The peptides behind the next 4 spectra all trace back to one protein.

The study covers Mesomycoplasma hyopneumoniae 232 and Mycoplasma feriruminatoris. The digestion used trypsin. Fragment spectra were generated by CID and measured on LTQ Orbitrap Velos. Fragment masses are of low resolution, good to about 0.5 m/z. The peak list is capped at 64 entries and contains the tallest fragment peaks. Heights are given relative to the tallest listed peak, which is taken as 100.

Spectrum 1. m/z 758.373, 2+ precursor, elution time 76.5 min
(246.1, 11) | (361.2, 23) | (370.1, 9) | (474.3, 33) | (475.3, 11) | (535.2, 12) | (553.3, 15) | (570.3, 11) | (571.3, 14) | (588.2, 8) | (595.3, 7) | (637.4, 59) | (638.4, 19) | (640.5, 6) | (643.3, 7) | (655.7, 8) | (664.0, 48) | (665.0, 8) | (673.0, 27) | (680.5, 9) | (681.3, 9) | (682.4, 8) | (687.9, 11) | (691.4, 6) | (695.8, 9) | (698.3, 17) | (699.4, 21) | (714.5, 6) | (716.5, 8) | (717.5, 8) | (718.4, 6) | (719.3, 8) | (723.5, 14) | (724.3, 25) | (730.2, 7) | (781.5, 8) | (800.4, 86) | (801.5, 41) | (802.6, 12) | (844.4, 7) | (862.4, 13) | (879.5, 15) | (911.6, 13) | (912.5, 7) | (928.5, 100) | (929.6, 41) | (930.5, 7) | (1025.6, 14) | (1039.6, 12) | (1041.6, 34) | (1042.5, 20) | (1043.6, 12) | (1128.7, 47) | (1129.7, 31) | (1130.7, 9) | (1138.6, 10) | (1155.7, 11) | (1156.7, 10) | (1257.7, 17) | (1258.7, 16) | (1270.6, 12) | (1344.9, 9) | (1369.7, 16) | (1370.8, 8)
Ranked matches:
1. GNSESLQYYLDVK, 0.99
Peak labels: {"y2": 246.1, "y3": 361.2, "y4": 474.3, "y5": 637.4, "y6": 800.4, "y7": 928.5, "y8": 1041.6, "y9": 1128.7, "y10": 1257.7, "y11": 1344.9, "y11++": 673.0, "y12++": 730.2, "b6": 588.2, "b7": 716.5, "b8": 879.5, "b9": 1042.5, "b10": 1155.7, "b11": 1270.6, "b12": 1369.7, "y11-H2O++": 664.0, "b6-H2O": 570.3, "b6-NH3": 571.3, "b7-NH3": 699.4, "b8-NH3": 862.4, "b9-NH3": 1025.6, "b10-NH3": 1138.6, "y5 isotope": 638.4, "y6 isotope": 801.5, "y7 isotope": 929.6, "b9 isotope": 1043.6, "y9 isotope": 1129.7, "b10 isotope": 1156.7, "y10 isotope": 1258.7, "b12 isotope": 1370.8}

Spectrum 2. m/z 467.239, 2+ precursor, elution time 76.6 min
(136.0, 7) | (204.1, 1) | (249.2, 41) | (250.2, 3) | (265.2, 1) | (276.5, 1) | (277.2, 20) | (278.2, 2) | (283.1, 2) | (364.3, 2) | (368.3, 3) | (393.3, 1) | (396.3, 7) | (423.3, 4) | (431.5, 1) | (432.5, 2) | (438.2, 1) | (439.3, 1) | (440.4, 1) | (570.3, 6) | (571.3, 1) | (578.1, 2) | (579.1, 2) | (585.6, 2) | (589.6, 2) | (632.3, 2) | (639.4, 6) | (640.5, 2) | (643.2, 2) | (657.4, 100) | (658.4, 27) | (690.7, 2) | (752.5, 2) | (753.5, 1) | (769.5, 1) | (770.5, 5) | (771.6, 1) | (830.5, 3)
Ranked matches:
1. YLSFFEK, 0.99
Peak labels: {"y3": 423.3, "y4": 570.3, "y5": 657.4, "y6": 770.5, "b2": 277.2, "y5-H2O": 639.4, "y6-H2O": 752.5, "a2": 249.2, "y4 isotope": 571.3, "y6 isotope": 771.6}

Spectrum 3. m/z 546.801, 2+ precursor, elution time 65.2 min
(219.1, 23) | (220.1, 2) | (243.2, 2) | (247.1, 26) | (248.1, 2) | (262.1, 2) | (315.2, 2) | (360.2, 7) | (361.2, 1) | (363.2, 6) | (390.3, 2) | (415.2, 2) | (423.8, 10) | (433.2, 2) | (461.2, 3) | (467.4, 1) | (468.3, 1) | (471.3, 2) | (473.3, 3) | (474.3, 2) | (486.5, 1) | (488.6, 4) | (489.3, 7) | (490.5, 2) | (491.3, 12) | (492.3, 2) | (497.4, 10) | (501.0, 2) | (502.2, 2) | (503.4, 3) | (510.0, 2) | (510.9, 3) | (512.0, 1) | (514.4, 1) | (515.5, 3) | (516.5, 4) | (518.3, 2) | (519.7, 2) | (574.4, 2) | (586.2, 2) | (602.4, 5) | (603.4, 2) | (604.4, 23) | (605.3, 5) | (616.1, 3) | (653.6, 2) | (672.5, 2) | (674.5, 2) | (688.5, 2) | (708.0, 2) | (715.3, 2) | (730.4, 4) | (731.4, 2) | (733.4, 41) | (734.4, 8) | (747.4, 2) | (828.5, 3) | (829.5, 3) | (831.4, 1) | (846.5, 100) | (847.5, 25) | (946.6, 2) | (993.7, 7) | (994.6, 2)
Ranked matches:
1. VFLELQTDK, 0.99
Peak labels: {"y3": 363.2, "y4": 491.3, "y5": 604.4, "y6": 733.4, "y7": 846.5, "y7++": 423.8, "y8": 993.7, "y8++": 497.4, "b2": 247.1, "b3": 360.2, "b4": 489.3, "b5": 602.4, "b6": 730.4, "b8": 946.6, "y4-H2O": 473.3, "y7-H2O": 828.5, "a2": 219.1, "a5": 574.4, "b3 isotope": 361.2, "b4 isotope": 490.5, "y4 isotope": 492.3, "b5 isotope": 603.4, "y5 isotope": 605.3, "b6 isotope": 731.4, "y6 isotope": 734.4, "y7 isotope": 847.5, "y8 isotope": 994.6}

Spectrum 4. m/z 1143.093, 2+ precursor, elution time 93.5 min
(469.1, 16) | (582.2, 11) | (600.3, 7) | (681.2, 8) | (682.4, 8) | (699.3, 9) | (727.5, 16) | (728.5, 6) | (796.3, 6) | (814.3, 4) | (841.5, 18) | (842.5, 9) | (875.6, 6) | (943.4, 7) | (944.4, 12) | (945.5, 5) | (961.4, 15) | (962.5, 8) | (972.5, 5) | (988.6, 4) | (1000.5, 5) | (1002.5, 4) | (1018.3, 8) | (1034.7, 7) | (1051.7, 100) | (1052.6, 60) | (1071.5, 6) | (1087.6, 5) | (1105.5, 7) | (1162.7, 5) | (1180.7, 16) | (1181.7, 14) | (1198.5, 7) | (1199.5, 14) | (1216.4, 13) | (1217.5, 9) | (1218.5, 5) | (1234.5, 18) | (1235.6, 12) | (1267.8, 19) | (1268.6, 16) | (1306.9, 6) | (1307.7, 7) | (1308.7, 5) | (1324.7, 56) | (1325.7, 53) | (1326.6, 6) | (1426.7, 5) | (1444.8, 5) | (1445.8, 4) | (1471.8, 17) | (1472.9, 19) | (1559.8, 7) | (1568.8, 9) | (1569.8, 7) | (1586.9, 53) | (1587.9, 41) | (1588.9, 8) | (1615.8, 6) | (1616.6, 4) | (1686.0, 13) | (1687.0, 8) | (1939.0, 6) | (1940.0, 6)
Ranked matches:
1. ENQDLVDFGSEPINGPLLISK, 0.90
Peak labels: {"y7": 727.5, "y8": 841.5, "y10": 1051.7, "y11": 1180.7, "y12": 1267.8, "y13": 1324.7, "y14": 1471.8, "y15": 1586.9, "y16": 1686.0, "b5": 600.3, "b6": 699.3, "b7": 814.3, "b8": 961.4, "b9": 1018.3, "b10": 1105.5, "b11": 1234.5, "b13": 1444.8, "b15": 1615.8, "b18": 1939.0, "y10-NH3": 1034.7, "y11-H2O": 1162.7, "y13-NH3": 1307.7, "y15-H2O": 1568.8, "b4-H2O": 469.1, "b5-H2O": 582.2, "b6-H2O": 681.2, "b6-NH3": 682.4, "b7-H2O": 796.3, "b8-H2O": 943.4, "b8-NH3": 944.4, "b9-H2O": 1000.5, "b10-H2O": 1087.6, "b11-H2O": 1216.4, "b13-H2O": 1426.7, "y7 isotope": 728.5, "y8 isotope": 842.5, "b8-NH3 isotope": 945.5, "b8 isotope": 962.5, "y10 isotope": 1052.6, "y11 isotope": 1181.7, "b11 isotope": 1235.6, "y12 isotope": 1268.6, "y13-NH3 isotope": 1308.7, "y13 isotope": 1325.7, "b13 isotope": 1445.8, "y14 isotope": 1472.9, "y15 isotope": 1587.9, "b15 isotope": 1616.6, "y16 isotope": 1687.0, "b18 isotope": 1940.0}

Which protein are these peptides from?
P97 cilium adhesin paralog (mhp271, Q601D1, Mesomycoplasma hyopneumoniae).

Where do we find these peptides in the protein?
GNSESLQYYLDVK (408-420), YLSFFEK (488-494), ENQDLVDFGSEPINGPLLISK (497-517), VFLELQTDK (863-871).

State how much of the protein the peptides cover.
50 of 1052 residues; coverage 5%.